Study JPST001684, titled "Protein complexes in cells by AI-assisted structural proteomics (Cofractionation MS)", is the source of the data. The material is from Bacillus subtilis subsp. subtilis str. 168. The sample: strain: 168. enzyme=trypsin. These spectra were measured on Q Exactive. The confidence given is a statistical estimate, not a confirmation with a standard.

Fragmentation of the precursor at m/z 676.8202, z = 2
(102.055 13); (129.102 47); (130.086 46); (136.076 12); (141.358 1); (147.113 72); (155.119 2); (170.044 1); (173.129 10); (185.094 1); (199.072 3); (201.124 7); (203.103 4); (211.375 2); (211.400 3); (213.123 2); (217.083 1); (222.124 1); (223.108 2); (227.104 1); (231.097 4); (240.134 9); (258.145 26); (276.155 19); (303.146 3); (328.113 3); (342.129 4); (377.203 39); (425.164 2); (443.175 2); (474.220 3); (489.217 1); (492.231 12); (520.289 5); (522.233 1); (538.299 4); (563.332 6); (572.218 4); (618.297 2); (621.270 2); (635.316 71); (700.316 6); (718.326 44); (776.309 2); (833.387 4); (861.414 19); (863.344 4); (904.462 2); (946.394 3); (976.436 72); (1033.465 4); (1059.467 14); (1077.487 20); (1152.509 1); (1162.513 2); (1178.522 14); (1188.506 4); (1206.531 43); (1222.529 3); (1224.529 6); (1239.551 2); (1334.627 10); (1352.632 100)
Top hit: LSYRDPEDTEK
Estimated probability: 99%
Mods: none; Formula: C57H89N15O23; Precursor error: +0.2 ppm; Share of listed intensity explained: 88%; Backbone bonds with an ion: 9 of 10; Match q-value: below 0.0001
Fragment ions:
147.113	y1
276.155	y2
377.203	y3
492.231	y4
621.270	y5
718.326	y6
1152.509	y9
1239.551	y10
201.124	b2
520.289	b4
635.316	b5
861.414	b7
976.436	b8
1077.487	b9
1206.531	b10
129.102	y1-H2O
130.086	y1-NH3
258.145	y2-H2O
474.220	y4-H2O
700.316	y6-H2O
1222.529	y10-NH3
1059.467	b9-H2O
173.129	a2
1352.632	precursor
199.072	internal-DT-H2O
203.103	internal-TE-CO
217.083	internal-DT
227.104	internal-PE
231.097	internal-TE
342.129	internal-DPE
443.175	internal-PEDT
522.233	internal-SYRD
572.218	internal-PEDTE
102.055	imm E
136.076	imm Y